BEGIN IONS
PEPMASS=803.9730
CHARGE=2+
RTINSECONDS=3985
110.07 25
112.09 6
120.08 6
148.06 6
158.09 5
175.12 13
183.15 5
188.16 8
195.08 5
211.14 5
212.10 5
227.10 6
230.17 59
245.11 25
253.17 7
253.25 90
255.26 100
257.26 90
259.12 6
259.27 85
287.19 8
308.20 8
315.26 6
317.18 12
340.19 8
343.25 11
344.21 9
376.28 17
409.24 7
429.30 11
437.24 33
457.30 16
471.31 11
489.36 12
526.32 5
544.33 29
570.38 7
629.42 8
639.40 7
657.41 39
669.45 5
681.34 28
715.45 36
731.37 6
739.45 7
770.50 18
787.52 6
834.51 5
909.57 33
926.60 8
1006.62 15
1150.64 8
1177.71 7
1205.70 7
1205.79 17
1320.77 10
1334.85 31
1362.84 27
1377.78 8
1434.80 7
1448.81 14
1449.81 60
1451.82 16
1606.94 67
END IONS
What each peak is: 148.06 is y1; 245.11 is y2; 681.34 is y6; 1150.64 is y10; 287.19 is b1; 344.21 is b2; 457.30 is b3; 544.33 is b4; 657.41 is b5; 770.50 is b6; 926.60 is b7; 1362.84 is b11; 227.10 is y2-H2O; 526.32 is b4-H2O; 639.40 is b5-H2O; 909.57 is b7-NH3; 1006.62 is b8-NH3; 429.30 is a3; 629.42 is a5; 1606.94 is prec; 308.20 is internal PPL; 340.19 is internal PLE; 437.24 is internal PPLE; 112.09 is imm. R-NH3; 230.17 is tag ion
Ranking:
* (tmt)-GGLSLIRPPLEPE	near certain, 99%
Molecular formula: C70[13C]4H124N17[15N]O21
Share of listed intensity explained: 39%
From protein: Cupin type-1 domain-containing protein (KIW84_032049, A0A9D4XTC5)
Stretches of unproven order: P8-E11

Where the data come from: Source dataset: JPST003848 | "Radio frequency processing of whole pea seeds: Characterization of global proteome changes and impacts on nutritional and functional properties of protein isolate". Sampled organism(s): Lathyrus oleraceus subsp. oleraceus. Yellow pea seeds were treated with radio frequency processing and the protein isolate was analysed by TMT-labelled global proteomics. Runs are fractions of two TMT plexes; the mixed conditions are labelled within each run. Experimental condition: material: seed protein isolate. Peptides were produced with trypsin as the protease. Instrument: Q Exactive.